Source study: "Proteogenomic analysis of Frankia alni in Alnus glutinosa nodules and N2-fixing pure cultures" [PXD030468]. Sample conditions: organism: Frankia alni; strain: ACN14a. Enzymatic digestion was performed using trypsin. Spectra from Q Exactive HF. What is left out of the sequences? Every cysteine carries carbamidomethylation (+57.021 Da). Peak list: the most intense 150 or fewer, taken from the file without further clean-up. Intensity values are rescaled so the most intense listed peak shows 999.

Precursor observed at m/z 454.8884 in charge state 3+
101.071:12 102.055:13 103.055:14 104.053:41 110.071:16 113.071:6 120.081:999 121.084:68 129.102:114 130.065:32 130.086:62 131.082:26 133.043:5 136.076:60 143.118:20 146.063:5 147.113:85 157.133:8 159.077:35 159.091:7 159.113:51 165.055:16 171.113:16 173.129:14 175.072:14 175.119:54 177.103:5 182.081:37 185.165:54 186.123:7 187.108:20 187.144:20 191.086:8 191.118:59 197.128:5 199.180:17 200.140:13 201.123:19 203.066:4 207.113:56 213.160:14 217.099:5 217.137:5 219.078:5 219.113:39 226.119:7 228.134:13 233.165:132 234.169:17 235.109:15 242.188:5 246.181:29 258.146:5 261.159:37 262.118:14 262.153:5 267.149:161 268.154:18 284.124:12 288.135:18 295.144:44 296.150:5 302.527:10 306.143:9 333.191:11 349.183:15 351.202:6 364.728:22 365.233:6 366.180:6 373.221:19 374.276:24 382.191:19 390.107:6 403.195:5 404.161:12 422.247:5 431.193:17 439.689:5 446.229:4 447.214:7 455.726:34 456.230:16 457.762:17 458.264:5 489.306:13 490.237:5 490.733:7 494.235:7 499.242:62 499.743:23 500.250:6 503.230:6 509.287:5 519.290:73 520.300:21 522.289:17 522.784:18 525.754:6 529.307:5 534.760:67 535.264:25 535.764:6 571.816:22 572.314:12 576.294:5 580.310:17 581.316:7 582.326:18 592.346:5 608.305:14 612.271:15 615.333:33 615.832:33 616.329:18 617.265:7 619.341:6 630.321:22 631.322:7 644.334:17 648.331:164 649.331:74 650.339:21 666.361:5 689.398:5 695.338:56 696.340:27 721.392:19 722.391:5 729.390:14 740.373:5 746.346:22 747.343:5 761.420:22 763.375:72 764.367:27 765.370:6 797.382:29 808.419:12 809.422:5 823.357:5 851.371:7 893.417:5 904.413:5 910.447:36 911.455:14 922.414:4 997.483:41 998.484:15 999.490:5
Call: FFASFNCDKVK - near certain, 99%
Calculated mass: 1361.6438 Da | Explained intensity: 54% | Bonds covered: 8 of 10 | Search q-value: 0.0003
Assigned peaks:
immonium F 120.08
a2 267.15
y1-H2O 129.10
y1 147.11
y6 763.38
immonium F+i 121.08
y9²⁺ 534.76
y1-NH3 130.09
y8²⁺ 499.24
int. FA-CO 191.12
int. SF-CO 207.11
b2 295.14
y8 997.48
int. FA 219.11
y7 910.45
int. AS 159.08
y2 246.18
int. AS-CO 131.08
y9²⁺+i 535.26
y3 374.28
y8²⁺+i 499.74
y6-NH3 746.35
y6²⁺ 382.19
int. FAS-H2O 288.14
a2+i 268.15
y8+i 998.48
int. SF 235.11
y7+i 911.46
int. FN 262.12
y4 489.31
int. CDK 404.16
int. FAS 306.14
y8-NH3²⁺ 490.73
y7-NH3²⁺ 447.21
int. CDKV 503.23
b3 366.18
y9-H2O²⁺ 525.75
int. NCD 390.11
y9²⁺+2i 535.76
y8-H2O²⁺ 490.24
y6-NH3+i 747.34
int. SF-H2O 217.10
b2+i 296.15
y7-NH3 893.42
immonium C(cam) 133.04
y8+2i 999.49